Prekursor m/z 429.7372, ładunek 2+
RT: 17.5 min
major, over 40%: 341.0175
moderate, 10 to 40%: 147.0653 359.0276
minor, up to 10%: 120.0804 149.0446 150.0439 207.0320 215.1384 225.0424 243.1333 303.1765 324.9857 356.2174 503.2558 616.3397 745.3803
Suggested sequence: LELAEQR
Confidence: 85%
Other possibilities: none in contention
Chemical formula: C36H63N11O13; Cleavages seen: 4 of 6; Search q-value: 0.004; Termini: one end was not made by the enzyme; Stretches of unproven order: A4-E5, Q6-R7
Fragment assignments:
y5	616.3397
a2	215.1384
b2	243.1333
y6	745.3803
y4	503.2558
y2	303.1765
b3	356.2174

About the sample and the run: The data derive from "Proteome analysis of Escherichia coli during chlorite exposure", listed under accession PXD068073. The sample derives from Escherichia coli. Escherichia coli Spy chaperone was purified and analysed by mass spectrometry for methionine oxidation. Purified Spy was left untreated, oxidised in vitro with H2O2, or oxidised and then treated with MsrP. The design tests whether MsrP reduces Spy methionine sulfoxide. Proteolysis: trypsin. The peptides were measured on Orbitrap Astral.